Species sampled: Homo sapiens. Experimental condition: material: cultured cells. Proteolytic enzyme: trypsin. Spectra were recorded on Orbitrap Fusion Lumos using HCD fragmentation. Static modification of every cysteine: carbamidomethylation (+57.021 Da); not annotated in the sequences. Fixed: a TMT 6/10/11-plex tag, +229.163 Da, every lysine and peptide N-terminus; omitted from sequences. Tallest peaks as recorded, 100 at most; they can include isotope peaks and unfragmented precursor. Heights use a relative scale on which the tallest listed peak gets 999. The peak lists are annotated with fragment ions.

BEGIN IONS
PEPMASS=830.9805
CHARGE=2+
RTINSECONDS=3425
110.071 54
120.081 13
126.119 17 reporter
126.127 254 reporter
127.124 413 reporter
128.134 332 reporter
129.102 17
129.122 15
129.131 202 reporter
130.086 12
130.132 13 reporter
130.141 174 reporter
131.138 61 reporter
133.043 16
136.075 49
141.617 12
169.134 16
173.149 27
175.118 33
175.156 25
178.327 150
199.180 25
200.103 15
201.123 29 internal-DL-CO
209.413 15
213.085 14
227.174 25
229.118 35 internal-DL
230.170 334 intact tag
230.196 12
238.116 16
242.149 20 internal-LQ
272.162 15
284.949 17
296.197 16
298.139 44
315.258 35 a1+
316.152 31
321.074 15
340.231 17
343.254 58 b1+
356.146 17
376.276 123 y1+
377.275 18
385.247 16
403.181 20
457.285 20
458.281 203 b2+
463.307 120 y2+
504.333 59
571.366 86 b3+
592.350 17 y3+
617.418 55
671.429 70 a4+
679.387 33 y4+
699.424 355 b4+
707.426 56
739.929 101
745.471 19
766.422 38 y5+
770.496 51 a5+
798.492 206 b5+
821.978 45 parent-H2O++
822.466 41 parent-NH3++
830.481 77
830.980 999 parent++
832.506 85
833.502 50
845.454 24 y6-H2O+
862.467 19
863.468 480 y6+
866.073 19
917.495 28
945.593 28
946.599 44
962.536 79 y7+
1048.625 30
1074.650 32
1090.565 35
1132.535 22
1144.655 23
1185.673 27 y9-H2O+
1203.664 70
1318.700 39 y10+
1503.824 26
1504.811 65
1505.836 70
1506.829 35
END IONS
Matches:
  IDLQVPSSESK (prob. 99%)
Calculated monoisotopic mass: 1659.9449 Da
Precursor error: +0.9 ppm
Intensity explained: 73%
Bonds covered: 10 of 10
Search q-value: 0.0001
From protein: RNA polymerase-associated protein RTF1 homolog (RTF1, Q92541)
Residues: 668-678
Observed mass: 1659.946 Da